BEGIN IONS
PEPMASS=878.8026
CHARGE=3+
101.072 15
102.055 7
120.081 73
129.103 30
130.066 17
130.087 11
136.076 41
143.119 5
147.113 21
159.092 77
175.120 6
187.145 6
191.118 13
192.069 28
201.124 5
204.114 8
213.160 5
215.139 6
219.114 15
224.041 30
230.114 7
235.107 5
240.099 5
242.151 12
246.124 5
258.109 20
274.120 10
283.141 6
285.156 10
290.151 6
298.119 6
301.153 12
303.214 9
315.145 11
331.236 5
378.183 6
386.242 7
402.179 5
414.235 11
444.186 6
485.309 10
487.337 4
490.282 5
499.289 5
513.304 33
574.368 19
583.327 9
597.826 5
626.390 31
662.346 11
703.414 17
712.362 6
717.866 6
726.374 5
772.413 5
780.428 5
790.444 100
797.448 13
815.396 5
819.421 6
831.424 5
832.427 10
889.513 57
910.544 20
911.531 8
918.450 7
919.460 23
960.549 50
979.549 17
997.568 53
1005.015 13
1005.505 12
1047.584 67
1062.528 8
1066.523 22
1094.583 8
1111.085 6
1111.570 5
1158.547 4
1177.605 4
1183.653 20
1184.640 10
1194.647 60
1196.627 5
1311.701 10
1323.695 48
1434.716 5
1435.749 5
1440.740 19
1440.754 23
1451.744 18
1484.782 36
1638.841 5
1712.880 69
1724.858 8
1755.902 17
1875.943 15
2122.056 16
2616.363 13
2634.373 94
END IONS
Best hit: KGDIVIGNLSWQEFSAVSESALRK - very strong, 99%
Mods: none | Monoisotopic mass: 2633.3813 Da | Matched intensity: 64% | Backbone bonds with an ion: 19 of 23 | Taxon: Bacillus subtilis | Order not shown by the fragments: K1-D3, G7-N8, A21-L22
Fragment ions: {"y_1": 147.113, "y_2": 303.214, "y_4": 487.337, "y_5": 574.368, "y_6": 703.414, "y_7": 790.444, "y_8": 889.513, "y_9": 960.549, "y_10": 1047.584, "y_11": 1194.647, "y_11++": 597.826, "y_12": 1323.695, "y_12++": 662.346, "y_13": 1451.744, "y_13++": 726.374, "y_14++": 819.421, "y_15": 1724.858, "y_18++": 1005.015, "y_20++": 1111.085, "b_3": 301.153, "b_4": 414.235, "b_5": 513.304, "b_6": 626.390, "b_8": 797.448, "b_9": 910.544, "b_10": 997.568, "b_10++": 499.289, "b_11": 1183.653, "b_12": 1311.701, "b_13": 1440.754, "y_1-H2O": 129.103, "y_1-NH3": 130.087, "y_11-NH3": 1177.605, "y_13-NH3": 1434.716, "y_13-NH3++": 717.866, "b_3-H2O": 283.141, "b_8-NH3": 780.428, "b_10-H2O": 979.549, "b_10-H2O++": 490.282, "b_11-H2O++": 583.327, "b_13-NH3++": 712.362, "a_4": 386.242, "a_5": 485.309, "LS internal": 201.124, "IV internal": 213.160, "QE-CO internal": 230.114, "FS internal": 235.107, "QE-H2O internal": 240.099, "SW-CO internal": 246.124, "QE internal": 258.109, "SW internal": 274.120, "IGN internal": 285.156, "WQ internal": 315.145, "SWQ internal": 402.179, "WQE internal": 444.186, "immonium Q": 101.072, "immonium E": 102.055, "immonium F": 120.081, "immonium W": 159.092}

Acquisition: Organism of origin: Bacillus subtilis subsp. subtilis str. 168. Conditions of this sample: strain: 168. Protein cleavage by trypsin. Instrument for these spectra: Q Exactive.